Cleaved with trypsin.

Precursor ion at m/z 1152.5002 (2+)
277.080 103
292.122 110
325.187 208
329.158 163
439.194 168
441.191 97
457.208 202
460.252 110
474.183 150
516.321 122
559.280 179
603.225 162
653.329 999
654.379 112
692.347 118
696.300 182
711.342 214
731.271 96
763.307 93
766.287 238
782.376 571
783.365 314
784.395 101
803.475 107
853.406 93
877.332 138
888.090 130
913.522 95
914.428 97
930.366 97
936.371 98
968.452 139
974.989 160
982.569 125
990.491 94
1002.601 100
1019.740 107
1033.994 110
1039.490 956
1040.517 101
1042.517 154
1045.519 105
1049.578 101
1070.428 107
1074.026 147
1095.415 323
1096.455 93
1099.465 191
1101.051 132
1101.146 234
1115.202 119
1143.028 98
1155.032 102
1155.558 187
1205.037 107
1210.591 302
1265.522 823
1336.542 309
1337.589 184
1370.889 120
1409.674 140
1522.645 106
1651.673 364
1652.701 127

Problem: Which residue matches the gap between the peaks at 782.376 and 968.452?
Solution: That is a gap of 186.076, so it matches tryptophan (W) (residue mass 186.079).

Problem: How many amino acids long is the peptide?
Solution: The peptide has 19 residues.

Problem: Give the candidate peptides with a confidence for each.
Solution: SEQEEYEAEGIAWEPVQYF, firm, 99%

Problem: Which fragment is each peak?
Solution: 325.187 is internal PVQ, 457.208 is y3, 474.183 is b4, 603.225 is b5, 653.329 is y5, 766.287 is b6, 782.376 is y6, 877.332 is b7-H2O, 968.452 is y7, 1039.490 is y8, 1095.415 is b9, 1265.522 is b11, 1336.542 is b12, 1409.674 is y12, 1522.645 is b13, 1651.673 is b14

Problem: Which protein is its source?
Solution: Unconventional myosin-Ic (MYO1C, O00159), residues 456 to 474.

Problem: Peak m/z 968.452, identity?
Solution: m/z 968.452 is assigned as y7, that is, the last 7 residues (WEPVQYF), charge 1+.